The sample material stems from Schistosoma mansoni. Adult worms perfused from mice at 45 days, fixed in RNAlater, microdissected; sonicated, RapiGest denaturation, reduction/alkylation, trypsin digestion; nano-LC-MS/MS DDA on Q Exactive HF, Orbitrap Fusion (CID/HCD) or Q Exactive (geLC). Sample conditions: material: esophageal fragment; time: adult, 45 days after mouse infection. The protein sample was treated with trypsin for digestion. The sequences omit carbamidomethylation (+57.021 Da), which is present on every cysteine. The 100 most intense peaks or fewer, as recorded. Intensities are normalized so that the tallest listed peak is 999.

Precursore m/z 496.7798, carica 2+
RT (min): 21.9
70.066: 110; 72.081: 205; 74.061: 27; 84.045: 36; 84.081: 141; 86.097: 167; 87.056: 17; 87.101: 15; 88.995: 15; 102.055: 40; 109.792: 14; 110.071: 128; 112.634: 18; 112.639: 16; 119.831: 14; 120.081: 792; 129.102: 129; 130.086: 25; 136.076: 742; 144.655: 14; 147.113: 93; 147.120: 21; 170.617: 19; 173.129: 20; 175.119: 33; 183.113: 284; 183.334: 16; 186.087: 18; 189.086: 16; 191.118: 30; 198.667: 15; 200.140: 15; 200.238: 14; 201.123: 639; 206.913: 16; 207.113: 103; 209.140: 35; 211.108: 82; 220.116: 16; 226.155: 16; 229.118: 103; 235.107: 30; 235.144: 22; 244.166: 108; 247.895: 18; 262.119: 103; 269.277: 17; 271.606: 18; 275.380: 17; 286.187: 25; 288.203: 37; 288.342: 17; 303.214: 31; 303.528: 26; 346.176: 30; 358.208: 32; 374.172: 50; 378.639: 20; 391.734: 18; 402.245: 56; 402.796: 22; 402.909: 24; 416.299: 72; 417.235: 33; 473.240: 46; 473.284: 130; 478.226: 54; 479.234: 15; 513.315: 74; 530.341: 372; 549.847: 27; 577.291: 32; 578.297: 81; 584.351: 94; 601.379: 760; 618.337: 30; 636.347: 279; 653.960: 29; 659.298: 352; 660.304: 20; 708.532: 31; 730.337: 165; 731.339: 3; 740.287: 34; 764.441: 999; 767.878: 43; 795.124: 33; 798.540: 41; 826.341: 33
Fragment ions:
147.113 → y1
303.214 → y2
416.299 → y3
530.341 → y4
601.379 → y5
764.441 → y6
229.118 → b2
129.102 → y1-18
130.086 → y1-17
286.187 → y2-17
513.315 → y4-17
584.351 → y5-17
211.108 → b2-18
374.172 → b3-18
102.055 → a1
201.123 → a2
186.087 → internal-AN
207.113 → internal-YA-28
235.107 → internal-YA
72.081 → Imm-V
84.045 → Imm-E-18
84.081 → Imm-K-17
86.097 → Imm-L/I
87.056 → Imm-N
136.076 → Imm-Y
87.101 → Imm-L/I iso1
Rank 1: EVYANIRK - 0.99
Formula: C44H73N13O13
Monoisotopic mass: 991.5451 Da
Precursor error: -0.0 ppm
Matched intensity: 57%
Bond coverage: 6 of 7
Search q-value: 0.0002
Stretches of unproven order: E1-V2